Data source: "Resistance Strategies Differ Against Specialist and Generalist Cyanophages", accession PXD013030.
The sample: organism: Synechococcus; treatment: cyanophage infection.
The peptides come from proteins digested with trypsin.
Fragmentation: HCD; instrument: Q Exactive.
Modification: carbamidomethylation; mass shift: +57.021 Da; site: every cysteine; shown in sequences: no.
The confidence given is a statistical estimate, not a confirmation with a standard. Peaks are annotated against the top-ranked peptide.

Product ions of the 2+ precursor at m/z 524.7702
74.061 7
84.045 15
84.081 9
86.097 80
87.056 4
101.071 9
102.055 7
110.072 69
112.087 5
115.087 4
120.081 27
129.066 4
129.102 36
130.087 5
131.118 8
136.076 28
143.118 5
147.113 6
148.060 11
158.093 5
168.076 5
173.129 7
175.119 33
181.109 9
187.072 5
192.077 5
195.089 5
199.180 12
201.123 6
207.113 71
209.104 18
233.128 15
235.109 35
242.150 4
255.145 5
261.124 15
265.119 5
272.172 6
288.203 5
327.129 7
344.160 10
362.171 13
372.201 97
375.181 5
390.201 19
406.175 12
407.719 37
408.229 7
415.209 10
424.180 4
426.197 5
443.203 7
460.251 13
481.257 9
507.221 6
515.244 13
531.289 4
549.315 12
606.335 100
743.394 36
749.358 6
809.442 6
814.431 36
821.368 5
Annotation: 86.097 (immonium L/I), 87.056 (immonium N), 110.072 (immonium H), 112.087 (immonium R-NH3), 120.081 (immonium F), 158.093 (y1-NH3), 175.119 (y1), 181.109 (AH-CO internal), 195.089 (HG internal), 207.113 (a2), 209.104 (AH internal), 235.109 (b2), 288.203 (y2), 372.201 (y6 2+), 407.719 (y7 2+), 415.209 (a4), 443.203 (b4), 481.257 (y8 2+), 549.315 (y4), 606.335 (y5), 743.394 (y6), 814.431 (y7)
First choice: SFAHGFNIR
Confidence in the match: very high
Calculated mass: 1047.5250 Da | Error: +0.8 ppm | Share of listed intensity explained: 65% | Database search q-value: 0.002 | Neutral mass: 1047.526 Da | Termini: one end was not made by the enzyme | Order not shown by the fragments: F6-N7